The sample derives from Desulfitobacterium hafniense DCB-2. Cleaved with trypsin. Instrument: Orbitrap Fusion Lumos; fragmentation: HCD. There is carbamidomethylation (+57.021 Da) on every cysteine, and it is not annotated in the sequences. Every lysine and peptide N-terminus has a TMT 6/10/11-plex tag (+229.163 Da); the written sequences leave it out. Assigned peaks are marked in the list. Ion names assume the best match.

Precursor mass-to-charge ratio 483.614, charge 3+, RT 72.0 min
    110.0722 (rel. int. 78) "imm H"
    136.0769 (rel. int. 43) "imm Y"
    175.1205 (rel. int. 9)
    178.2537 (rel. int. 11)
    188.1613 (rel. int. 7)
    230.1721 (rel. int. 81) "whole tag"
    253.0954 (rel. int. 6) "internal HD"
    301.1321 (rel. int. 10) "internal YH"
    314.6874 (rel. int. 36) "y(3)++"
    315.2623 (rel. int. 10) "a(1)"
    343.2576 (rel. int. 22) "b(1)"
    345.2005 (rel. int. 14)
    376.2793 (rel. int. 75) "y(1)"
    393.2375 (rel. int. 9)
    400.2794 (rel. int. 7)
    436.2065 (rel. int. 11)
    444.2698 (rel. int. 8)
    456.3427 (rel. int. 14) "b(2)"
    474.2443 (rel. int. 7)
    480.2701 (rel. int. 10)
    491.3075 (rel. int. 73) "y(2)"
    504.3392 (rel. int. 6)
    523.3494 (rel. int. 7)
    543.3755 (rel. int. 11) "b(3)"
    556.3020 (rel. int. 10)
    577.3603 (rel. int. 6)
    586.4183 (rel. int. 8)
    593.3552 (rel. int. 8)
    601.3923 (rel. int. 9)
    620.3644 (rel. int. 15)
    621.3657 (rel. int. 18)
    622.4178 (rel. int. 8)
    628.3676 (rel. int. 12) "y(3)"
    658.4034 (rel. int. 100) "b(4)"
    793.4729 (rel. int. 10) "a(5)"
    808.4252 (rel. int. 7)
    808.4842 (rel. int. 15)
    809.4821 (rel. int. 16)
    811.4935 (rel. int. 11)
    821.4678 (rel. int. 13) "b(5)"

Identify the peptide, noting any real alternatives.
LLSDYHDK - 99%

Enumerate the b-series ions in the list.
b1, b2, b3, b4 and b5.